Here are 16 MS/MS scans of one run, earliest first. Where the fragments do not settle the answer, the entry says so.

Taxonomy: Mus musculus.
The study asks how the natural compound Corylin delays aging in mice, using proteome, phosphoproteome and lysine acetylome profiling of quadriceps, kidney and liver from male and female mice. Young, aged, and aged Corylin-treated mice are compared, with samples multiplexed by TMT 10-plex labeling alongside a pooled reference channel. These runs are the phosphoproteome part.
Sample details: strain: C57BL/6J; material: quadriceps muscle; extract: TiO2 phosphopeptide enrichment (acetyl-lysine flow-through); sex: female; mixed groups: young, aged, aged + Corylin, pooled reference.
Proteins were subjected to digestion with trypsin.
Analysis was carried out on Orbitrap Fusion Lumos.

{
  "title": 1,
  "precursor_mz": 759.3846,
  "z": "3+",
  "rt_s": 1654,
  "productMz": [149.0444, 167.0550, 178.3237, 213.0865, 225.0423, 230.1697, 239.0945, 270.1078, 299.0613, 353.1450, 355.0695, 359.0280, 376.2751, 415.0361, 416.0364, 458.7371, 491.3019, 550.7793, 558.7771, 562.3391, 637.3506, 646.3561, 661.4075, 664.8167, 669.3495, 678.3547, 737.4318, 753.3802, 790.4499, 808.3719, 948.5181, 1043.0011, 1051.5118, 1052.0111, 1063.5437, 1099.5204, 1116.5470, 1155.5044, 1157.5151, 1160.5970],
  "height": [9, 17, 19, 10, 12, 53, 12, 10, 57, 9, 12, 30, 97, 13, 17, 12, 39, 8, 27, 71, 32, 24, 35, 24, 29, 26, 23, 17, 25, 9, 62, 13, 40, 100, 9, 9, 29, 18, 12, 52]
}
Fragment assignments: none made
Possible sequences: no peptide assigned

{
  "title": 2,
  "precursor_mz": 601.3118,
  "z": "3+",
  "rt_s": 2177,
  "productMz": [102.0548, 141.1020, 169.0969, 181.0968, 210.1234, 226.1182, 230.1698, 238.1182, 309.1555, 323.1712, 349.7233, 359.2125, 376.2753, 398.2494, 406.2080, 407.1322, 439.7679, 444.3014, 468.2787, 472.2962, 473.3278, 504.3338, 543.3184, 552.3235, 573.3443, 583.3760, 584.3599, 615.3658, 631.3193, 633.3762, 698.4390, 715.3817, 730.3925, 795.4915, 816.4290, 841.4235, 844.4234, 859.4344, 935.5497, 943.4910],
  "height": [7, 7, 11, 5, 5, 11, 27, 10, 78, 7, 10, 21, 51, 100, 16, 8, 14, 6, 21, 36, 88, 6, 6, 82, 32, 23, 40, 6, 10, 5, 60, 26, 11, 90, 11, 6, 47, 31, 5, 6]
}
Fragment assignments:
376.2753 → y(1)
504.3338 → y(2)
633.3762 → y(3)
730.3925 → y(4)
859.4344 → y(5)
359.2125 → b(1)
472.2962 → b(2)
715.3817 → b(4)
844.4234 → b(5)
943.4910 → b(6)
615.3658 → y(3)-H2O
841.4235 → y(5)-H2O
444.3014 → a(2)
573.3443 → a(3)
816.4290 → a(5)
102.0548 → E immonium
230.1698 → tag ion
Possible sequences:
1. [TMT6plex]-ELENEVEN[Ammonia-loss]EQK[TMT6plex] - 75%

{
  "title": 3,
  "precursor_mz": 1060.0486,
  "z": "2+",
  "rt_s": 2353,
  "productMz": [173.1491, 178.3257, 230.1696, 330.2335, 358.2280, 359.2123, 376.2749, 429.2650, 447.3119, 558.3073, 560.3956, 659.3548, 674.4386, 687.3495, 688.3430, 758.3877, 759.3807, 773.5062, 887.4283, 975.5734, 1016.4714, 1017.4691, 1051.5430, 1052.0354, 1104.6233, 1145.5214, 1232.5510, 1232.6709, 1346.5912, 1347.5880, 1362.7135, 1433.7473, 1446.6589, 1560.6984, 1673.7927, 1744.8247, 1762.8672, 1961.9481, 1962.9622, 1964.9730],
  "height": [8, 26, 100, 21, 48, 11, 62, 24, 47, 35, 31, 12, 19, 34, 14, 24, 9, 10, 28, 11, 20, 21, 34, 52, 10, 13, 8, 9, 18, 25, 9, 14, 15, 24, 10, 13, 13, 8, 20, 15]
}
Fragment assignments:
376.2749 → y(1)
447.3119 → y(2)
560.3956 → y(3)
674.4386 → y(4)
773.5062 → y(5)
1232.6709 → y(9)
358.2280 → b(1)
429.2650 → b(2)
558.3073 → b(3)
687.3495 → b(4)
758.3877 → b(5)
887.4283 → b(6)
1016.4714 → b(7)
1145.5214 → b(8)
1232.5510 → b(9)
1346.5912 → b(10)
1673.7927 → y(13)-NH3
330.2335 → a(1)
659.3548 → a(4)
1051.5430 → prec-NH3++
230.1696 → tag ion
1017.4691 → b(7) iso1
1052.0354 → prec-NH3++ iso1
1347.5880 → b(10) iso1
Possible sequences:
1. [TMT6plex]-QAEEAEEQ[Deamidated]SNVNLAK[TMT6plex] - 80%
2. [TMT6plex]-QAEEAEEQSN[Deamidated]VNLAK[TMT6plex] - 15%
The site of the modification is ambiguous.

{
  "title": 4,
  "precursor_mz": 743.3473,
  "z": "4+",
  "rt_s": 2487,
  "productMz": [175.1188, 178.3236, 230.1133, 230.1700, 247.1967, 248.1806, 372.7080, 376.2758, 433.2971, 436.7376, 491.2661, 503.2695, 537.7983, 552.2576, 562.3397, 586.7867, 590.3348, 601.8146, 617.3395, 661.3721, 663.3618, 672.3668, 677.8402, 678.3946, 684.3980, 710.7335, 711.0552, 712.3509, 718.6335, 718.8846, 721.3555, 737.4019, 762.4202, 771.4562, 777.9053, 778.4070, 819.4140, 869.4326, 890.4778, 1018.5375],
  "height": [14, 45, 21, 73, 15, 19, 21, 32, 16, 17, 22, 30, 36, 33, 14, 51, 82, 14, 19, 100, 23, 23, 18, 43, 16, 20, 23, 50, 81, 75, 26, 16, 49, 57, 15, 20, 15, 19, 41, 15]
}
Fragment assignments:
376.2758 → y(1)
433.2971 → y(2)
869.4326 → y(6)
491.2661 → b(3)
590.3348 → b(4)
661.3721 → b(5)
762.4202 → b(6)
890.4778 → b(7)
1018.5375 → b(8)
771.4562 → y(6)-H3PO4
586.7867 → y(9)-H3PO4++
562.3397 → a(4)
230.1133 → internal TAG
230.1700 → tag ion
Possible sequences:
1. [TMT6plex]-SSSVATQQTT[Phospho]LSSIPS[Phospho]HPS[Phospho]TAGK[TMT6plex] - 25%
2. [TMT6plex]-SSSVATQQTT[Phospho]LSSIPS[Phospho]HPST[Phospho]AGK[TMT6plex] - 25%
3. [TMT6plex]-SSSVATQQT[Phospho]TLSSIPS[Phospho]HPS[Phospho]TAGK[TMT6plex] - 15%
4. [TMT6plex]-SSSVATQQTTLS[Phospho]SIPS[Phospho]HPS[Phospho]TAGK[TMT6plex] - 10%
The site of the modification is ambiguous.

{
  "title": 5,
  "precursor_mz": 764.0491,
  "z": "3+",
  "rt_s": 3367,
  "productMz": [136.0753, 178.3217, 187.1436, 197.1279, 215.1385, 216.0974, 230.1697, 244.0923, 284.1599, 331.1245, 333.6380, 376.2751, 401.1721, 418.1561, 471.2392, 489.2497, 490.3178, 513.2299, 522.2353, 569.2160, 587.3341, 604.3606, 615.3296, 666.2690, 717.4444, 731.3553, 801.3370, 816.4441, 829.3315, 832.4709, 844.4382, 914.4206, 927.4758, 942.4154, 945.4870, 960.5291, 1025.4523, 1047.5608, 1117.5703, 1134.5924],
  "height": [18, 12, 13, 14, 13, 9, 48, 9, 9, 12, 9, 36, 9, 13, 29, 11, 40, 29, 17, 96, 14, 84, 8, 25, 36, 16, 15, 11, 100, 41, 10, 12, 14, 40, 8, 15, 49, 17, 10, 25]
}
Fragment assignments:
376.2751 → y(1)
490.3178 → y(2)
604.3606 → y(3)
717.4444 → y(4)
832.4709 → y(5)
960.5291 → y(6)
1047.5608 → y(7)
1134.5924 → y(8)
489.2497 → b(3)
829.3315 → b(5)
942.4154 → b(6)
587.3341 → y(3)-NH3
1117.5703 → y(8)-NH3
471.2392 → b(3)-H2O
1025.4523 → b(7)-H2O
801.3370 → a(5)
914.4206 → a(6)
187.1436 → internal IT-CO
197.1279 → internal IT-H2O
215.1385 → internal IT
216.0974 → internal SQ
244.0923 → internal QD
331.1245 → internal SQD
418.1561 → internal SSQD
136.0753 → Y immonium
230.1697 → tag ion
Possible sequences:
1. [TMT6plex]-SGN[Deamidated]PY[Phospho]ITLSSQDINNK[TMT6plex] - 90%

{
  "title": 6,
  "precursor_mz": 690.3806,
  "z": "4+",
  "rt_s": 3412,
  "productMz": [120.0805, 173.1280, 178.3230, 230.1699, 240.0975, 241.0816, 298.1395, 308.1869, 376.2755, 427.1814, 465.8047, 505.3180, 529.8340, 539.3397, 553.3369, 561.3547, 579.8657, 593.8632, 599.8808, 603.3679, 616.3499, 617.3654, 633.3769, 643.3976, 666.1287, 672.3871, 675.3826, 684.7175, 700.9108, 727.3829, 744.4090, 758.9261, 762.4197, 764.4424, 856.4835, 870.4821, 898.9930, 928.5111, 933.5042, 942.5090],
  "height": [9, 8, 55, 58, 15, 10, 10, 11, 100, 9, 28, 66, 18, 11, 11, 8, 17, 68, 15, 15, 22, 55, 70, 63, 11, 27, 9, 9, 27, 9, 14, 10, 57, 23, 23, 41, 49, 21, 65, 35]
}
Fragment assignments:
376.2755 → y(1)
505.3180 → y(2)
633.3769 → y(3)
762.4197 → y(4)
465.8047 → b(4)++
529.8340 → b(5)++
593.8632 → b(6)++
643.3976 → b(7)++
700.9108 → b(8)++
870.4821 → b(11)++
898.9930 → b(12)++
942.5090 → b(13)++
616.3499 → y(3)-NH3
308.1869 → y(3)-H2O++
744.4090 → y(4)-H2O
933.5042 → b(13)-H2O++
230.1699 → tag ion
Possible sequences:
1. [TMT6plex]-TK[TMT6plex]LEQQVDD[Dehydrated]LEGSLEQEK[TMT6plex] - 50%
2. [TMT6plex]-TK[TMT6plex]LEQQVDDLE[Dehydrated]GSLEQEK[TMT6plex] - 30%
The site of the modification is ambiguous.

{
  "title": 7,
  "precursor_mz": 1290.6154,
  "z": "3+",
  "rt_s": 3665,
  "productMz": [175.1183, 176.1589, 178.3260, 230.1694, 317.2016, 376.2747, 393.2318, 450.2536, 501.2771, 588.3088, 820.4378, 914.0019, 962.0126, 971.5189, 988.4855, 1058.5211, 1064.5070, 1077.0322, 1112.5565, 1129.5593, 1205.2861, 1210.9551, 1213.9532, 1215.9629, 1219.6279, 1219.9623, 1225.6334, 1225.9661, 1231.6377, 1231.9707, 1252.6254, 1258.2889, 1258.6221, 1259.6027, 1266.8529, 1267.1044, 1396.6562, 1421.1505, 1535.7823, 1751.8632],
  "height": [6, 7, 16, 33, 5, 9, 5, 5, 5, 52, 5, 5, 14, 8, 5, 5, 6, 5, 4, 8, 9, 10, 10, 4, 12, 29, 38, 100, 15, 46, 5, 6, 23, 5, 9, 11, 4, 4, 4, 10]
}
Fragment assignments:
175.1183 → y(1)
501.2771 → y(5)
588.3088 → y(6)
1058.5211 → y(12)
1129.5593 → y(13)
1751.8632 → y(19)
317.2016 → b(1)
230.1694 → tag ion
Possible sequences:
1. [TMT6plex]-SPLRTSLAS[Phospho]LRS[Phospho]EQSN[Deamidated]GSVLHEAAAAAADSPAGTR with an M+1 precursor - 30%

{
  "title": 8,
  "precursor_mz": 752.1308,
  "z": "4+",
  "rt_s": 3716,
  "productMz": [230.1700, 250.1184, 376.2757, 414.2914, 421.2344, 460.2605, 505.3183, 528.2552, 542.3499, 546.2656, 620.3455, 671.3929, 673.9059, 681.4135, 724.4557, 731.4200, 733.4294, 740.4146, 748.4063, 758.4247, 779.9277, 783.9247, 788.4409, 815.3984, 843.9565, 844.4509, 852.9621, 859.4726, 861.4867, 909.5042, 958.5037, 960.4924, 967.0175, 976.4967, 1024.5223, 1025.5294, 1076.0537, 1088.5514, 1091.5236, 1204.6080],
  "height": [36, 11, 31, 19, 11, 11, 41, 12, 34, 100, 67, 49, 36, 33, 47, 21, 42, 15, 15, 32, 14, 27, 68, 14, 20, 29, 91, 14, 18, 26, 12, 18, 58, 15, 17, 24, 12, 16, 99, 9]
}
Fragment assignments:
376.2757 → y(1)
505.3183 → y(2)
620.3455 → y(3)
733.4294 → y(4)
861.4867 → y(5)
673.9059 → y(7)++
731.4200 → y(8)++
788.4409 → y(9)++
852.9621 → y(10)++
414.2914 → b(2)
542.3499 → b(3)
671.3929 → b(4)
758.4247 → b(5)
779.9277 → y(9)-NH3++
843.9565 → y(10)-H2O++
1024.5223 → y(13)-H2O++
740.4146 → b(5)-H2O
230.1700 → tag ion
844.4509 → y(10)-H2O++ iso1
Possible sequences:
1. [TMT6plex]-LAQEST[Phospho]M[Oxidation]DVENDK[TMT6plex]QQLDEK[TMT6plex] with an M+1 precursor - 80%
2. [TMT6plex]-LAQES[Phospho]TM[Oxidation]DVENDK[TMT6plex]QQLDEK[TMT6plex] with an M+1 precursor - 20%
The site of the modification is ambiguous.

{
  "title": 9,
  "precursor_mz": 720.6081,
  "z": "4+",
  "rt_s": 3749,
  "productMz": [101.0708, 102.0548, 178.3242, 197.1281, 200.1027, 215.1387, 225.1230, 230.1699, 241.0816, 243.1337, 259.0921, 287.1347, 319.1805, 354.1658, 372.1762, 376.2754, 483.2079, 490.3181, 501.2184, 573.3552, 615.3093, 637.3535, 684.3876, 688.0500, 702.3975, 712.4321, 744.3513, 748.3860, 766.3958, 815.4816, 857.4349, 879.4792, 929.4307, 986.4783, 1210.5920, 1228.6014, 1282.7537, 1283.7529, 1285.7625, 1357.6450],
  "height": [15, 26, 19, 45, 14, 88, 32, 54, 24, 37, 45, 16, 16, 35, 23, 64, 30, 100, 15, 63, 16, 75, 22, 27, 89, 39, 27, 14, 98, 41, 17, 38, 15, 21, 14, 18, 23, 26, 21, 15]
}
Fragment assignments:
376.2754 → y(1)
490.3181 → y(2)
637.3535 → y(3)
319.1805 → y(3)++
766.3958 → y(4)
879.4792 → y(5)
243.1337 → b(2)
372.1762 → b(3)
501.2184 → b(4)
986.4783 → b(8)
1228.6014 → b(10)
1357.6450 → b(11)
573.3552 → y(3)-CH4SO
702.3975 → y(4)-CH4SO
748.3860 → y(4)-H2O
815.4816 → y(5)-CH4SO
225.1230 → b(2)-H2O
354.1658 → b(3)-H2O
483.2079 → b(4)-H2O
1210.5920 → b(10)-H2O
102.0548 → a(1)
215.1387 → a(2)
200.1027 → internal AQ
241.0816 → internal EE-H2O
259.0921 → internal EE
287.1347 → internal SAQ
101.0708 → Q immonium
230.1699 → tag ion
Possible sequences:
1. ELEEISERLEEAGGATSAQIEM[Oxidation]NK[TMT6plex] - 90%

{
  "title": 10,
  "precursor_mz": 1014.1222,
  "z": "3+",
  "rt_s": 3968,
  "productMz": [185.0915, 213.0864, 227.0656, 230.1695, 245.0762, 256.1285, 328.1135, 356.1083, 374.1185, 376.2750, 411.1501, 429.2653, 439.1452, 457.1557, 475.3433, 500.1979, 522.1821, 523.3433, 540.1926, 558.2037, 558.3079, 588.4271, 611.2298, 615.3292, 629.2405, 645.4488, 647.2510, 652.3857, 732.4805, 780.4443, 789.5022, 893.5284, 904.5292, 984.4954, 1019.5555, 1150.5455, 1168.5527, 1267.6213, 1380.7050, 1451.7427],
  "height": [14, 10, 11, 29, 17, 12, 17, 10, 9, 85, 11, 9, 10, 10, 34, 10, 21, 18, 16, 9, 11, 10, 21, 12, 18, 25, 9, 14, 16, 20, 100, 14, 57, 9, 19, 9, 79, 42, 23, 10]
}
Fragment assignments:
376.2750 → y(1)
523.3433 → y(2)
652.3857 → y(3)
780.4443 → y(4)
893.5284 → y(5)
429.2653 → b(3)
558.3079 → b(4)
615.3292 → b(5)
984.4954 → b(9)-H3PO4
230.1695 → tag ion
Possible sequences:
1. [TMT6plex]-AGAEGSS[Phospho]NVFS[Phospho]MFDQTQIQEFK[TMT6plex] with an M+1 precursor - 30%
2. [TMT6plex]-AGAEGS[Phospho]SNVFS[Phospho]MFDQTQIQEFK[TMT6plex] with an M+1 precursor - 25%
3. [TMT6plex]-AGAEGSS[Phospho]NVFSMFDQT[Phospho]QIQEFK[TMT6plex] with an M+1 precursor - 15%
4. [TMT6plex]-AGAEGS[Phospho]SNVFSMFDQT[Phospho]QIQEFK[TMT6plex] with an M+1 precursor - 15%
The site of the modification is ambiguous.

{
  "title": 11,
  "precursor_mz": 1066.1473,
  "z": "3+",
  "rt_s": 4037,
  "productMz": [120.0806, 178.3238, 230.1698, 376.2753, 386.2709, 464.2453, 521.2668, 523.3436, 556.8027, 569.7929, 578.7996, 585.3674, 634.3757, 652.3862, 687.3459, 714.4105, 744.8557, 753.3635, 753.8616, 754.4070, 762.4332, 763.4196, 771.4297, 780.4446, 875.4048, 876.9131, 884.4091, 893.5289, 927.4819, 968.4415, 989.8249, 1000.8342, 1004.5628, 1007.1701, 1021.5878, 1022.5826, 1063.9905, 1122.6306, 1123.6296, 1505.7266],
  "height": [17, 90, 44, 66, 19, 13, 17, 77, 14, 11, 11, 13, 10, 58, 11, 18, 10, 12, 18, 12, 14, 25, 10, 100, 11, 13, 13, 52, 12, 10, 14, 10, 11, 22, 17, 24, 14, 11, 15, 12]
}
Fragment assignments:
376.2753 → y(1)
523.3436 → y(2)
652.3862 → y(3)
780.4446 → y(4)
893.5289 → y(5)
1021.5878 → y(6)
386.2709 → b(1)
585.3674 → b(4)
714.4105 → b(5)
771.4297 → b(6)
634.3757 → y(3)-H2O
762.4332 → y(4)-H2O
763.4196 → y(4)-NH3
1004.5628 → y(6)-NH3
754.4070 → b(6)-NH3
927.4819 → b(8)-H3PO4
464.2453 → b(8)-H3PO4++
521.2668 → b(9)-H3PO4++
1505.7266 → b(13)-H3PO4
120.0806 → F immonium
230.1698 → tag ion
1022.5826 → y(6) iso1
Possible sequences:
1. [TMT6plex]-RAGAEGSS[Phospho]NVFSMFDQT[Phospho]QIQEFK[TMT6plex] with an M+1 precursor - 35%
2. [TMT6plex]-RAGAEGSS[Phospho]NVFS[Phospho]MFDQTQIQEFK[TMT6plex] with an M+1 precursor - 25%
3. [TMT6plex]-RAGAEGS[Phospho]SNVFSMFDQT[Phospho]QIQEFK[TMT6plex] with an M+1 precursor - 10%
4. [TMT6plex]-RAGAEGS[Phospho]SNVFSMFDQ[Deamidated]T[Phospho]QIQEFK[TMT6plex] - 10%

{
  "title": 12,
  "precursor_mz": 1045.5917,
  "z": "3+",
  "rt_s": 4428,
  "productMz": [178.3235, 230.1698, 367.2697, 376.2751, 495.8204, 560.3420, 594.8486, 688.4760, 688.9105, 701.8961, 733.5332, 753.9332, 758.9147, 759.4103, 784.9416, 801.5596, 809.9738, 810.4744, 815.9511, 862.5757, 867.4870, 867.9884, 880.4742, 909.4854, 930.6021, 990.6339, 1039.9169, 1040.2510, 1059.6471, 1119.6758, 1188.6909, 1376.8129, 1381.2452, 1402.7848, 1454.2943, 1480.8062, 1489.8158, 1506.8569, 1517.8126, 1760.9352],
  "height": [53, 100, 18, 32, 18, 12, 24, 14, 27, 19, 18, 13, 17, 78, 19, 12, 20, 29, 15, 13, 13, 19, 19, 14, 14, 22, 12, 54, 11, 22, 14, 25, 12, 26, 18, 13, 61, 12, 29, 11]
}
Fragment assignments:
376.2751 → y(1)
733.5332 → y(2)
367.2697 → y(2)++
862.5757 → y(3)
990.6339 → y(4)
495.8204 → y(4)++
1119.6758 → y(5)
560.3420 → y(5)++
1376.8129 → y(8)
688.9105 → y(8)++
809.9738 → y(10)++
867.4870 → y(11)++
1402.7848 → y(18)++
688.4760 → b(2)
801.5596 → b(3)
930.6021 → b(4)
1059.6471 → b(5)
758.9147 → b(9)++
1039.9169 → prec-NH3+++
230.1698 → tag ion
810.4744 → y(10)++ iso1
867.9884 → y(11)++ iso1
Possible sequences:
1. [TMT6plex]-TK[TMT6plex]LEQ[Deamidated]QVDDLEGSLEQEK[TMT6plex]K[TMT6plex] - 95%

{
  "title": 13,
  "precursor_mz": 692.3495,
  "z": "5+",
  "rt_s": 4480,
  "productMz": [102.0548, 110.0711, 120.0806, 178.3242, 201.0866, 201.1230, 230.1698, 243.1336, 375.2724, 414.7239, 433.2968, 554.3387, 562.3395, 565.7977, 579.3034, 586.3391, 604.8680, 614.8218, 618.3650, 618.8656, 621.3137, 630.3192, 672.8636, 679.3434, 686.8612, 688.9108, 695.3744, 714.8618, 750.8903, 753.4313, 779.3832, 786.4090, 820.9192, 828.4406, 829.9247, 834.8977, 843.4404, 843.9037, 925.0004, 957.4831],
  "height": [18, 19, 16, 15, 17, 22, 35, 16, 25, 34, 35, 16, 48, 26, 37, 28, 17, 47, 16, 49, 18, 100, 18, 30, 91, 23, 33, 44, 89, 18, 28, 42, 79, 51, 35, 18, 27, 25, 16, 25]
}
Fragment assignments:
433.2968 → y(2)
562.3395 → y(3)
828.4406 → y(5)
414.7239 → y(5)++
957.4831 → y(6)
579.3034 → y(8)++
614.8218 → y(9)++
679.3434 → y(10)++
714.8618 → y(11)++
779.3832 → y(12)++
843.9037 → y(13)++
586.3391 → b(3)
843.4404 → b(5)
565.7977 → b(7)++
630.3192 → b(8)++
686.8612 → b(9)++
750.8903 → b(10)++
786.4090 → b(11)++
829.9247 → b(12)++
834.8977 → y(13)-H2O++
621.3137 → b(8)-H2O++
820.9192 → b(12)-H2O++
201.0866 → internal EA
201.1230 → internal SL
243.1336 → internal EL
102.0548 → E immonium
110.0711 → H immonium
230.1698 → tag ion
Possible sequences:
1. [TMT6plex]-QIDQEK[Lactyl]SELQASLEEAEASLEHEEGK[TMT6plex] - 70%

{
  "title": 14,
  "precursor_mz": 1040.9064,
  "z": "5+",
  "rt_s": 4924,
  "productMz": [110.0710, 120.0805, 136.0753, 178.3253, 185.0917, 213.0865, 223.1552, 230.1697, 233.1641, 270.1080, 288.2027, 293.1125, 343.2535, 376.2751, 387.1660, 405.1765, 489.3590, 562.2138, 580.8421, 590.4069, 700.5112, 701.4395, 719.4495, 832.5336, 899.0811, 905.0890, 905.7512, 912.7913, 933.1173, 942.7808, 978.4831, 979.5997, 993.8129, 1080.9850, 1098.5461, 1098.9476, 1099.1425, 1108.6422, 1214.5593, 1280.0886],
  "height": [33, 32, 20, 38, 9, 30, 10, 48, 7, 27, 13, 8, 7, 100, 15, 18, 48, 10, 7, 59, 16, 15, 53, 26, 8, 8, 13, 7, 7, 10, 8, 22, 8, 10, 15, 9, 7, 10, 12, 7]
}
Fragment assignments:
376.2751 → y(1)
489.3590 → y(2)
590.4069 → y(3)
719.4495 → y(4)
832.5336 → y(5)
979.5997 → y(6)
1108.6422 → y(7)
343.2535 → b(1)
700.5112 → b(2)
580.8421 → b(6)++
701.4395 → y(4)-H2O
1080.9850 → b(13)-H2O++
1280.0886 → b(17)-H2O++
185.0917 → internal DP-CO
213.0865 → internal DP
270.1080 → internal PDG
293.1125 → internal YE
562.2138 → internal PDGYE
110.0710 → H immonium
120.0805 → F immonium
136.0753 → Y immonium
230.1697 → tag ion
Possible sequences:
1. [TMT6plex]-LK[TMT6plex]PESM[Oxidation]YET[Phospho]WEDDLDGIHIVAFAEEADPDGYEFLETLK[TMT6plex] with an M+1 precursor - 55%
2. [TMT6plex]-LK[TMT6plex]PES[Phospho]M[Oxidation]YETWEDDLDGIHIVAFAEEADPDGYEFLETLK[TMT6plex] with an M+1 precursor - 15%
3. [TMT6plex]-LK[TMT6plex]PESM[Oxidation]Y[Phospho]ETWEDDLDGIHIVAFAEEADPDGYEFLETLK[TMT6plex] with an M+1 precursor - 10%
The site of the modification is ambiguous.

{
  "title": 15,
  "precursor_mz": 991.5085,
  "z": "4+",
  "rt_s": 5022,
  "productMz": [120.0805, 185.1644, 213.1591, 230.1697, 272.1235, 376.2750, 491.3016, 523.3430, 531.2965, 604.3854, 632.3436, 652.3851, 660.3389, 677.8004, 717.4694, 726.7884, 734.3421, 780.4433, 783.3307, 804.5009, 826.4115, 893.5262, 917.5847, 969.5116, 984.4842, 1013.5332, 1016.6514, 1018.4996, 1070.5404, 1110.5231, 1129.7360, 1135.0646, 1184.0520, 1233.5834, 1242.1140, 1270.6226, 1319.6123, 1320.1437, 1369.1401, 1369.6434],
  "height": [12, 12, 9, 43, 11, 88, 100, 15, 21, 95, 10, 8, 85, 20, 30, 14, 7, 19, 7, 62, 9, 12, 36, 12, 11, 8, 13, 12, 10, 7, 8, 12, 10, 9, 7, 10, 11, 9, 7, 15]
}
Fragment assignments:
376.2750 → y(1)
491.3016 → y(2)
604.3854 → y(3)
717.4694 → y(4)
804.5009 → y(5)
917.5847 → y(6)
1016.6514 → y(7)
1129.7360 → y(8)
531.2965 → b(3)
660.3389 → b(4)
826.4115 → b(6)-H3PO4
984.4842 → b(8)-H3PO4
1018.4996 → b(15)-H3PO4++
632.3436 → a(4)
185.1644 → internal VL-CO
213.1591 → internal VL
230.1697 → tag ion
Possible sequences:
1. [TMT6plex]-ATEEPS[Phospho]GTGS[Phospho]DELIK[TMT6plex]SDQVNGVLVLSLLDK[TMT6plex] with an M+1 precursor - 50%
2. [TMT6plex]-ATEEPSGT[Phospho]GS[Phospho]DELIK[TMT6plex]SDQVNGVLVLSLLDK[TMT6plex] with an M+1 precursor - 25%
3. [TMT6plex]-ATEEPS[Phospho]GT[Phospho]GSDELIK[TMT6plex]SDQVNGVLVLSLLDK[TMT6plex] with an M+1 precursor - 5%
The site of the modification is ambiguous.

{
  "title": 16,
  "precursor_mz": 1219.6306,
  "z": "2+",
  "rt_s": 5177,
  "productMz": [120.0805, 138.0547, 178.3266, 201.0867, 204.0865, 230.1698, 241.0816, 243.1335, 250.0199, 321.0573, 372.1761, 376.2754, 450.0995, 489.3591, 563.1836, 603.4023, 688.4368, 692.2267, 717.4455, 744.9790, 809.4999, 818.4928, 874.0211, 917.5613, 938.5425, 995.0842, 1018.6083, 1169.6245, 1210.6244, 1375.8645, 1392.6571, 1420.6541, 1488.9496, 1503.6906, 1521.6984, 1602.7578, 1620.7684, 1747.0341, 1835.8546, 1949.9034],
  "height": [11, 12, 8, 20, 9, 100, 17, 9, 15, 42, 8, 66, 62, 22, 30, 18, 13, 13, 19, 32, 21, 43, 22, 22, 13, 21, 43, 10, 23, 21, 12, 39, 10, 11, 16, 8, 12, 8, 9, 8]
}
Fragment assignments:
376.2754 → y(1)
489.3591 → y(2)
603.4023 → y(3)
717.4455 → y(4)
818.4928 → y(5)
917.5613 → y(6)
1018.6083 → y(7)
1420.6541 → b(9)
1521.6984 → b(10)
1620.7684 → b(11)
1835.8546 → b(13)
1949.9034 → b(14)
1503.6906 → b(10)-H2O
1602.7578 → b(11)-H2O
1392.6571 → a(9)
1210.6244 → prec-H2O++
201.0867 → internal AE
243.1335 → internal EL
372.1761 → internal ELE
230.1698 → tag ion
Possible sequences:
1. [TMT6plex]-C[Methylthio]AELEEELK[Succinyl]TVTNNLK[TMT6plex] - 30%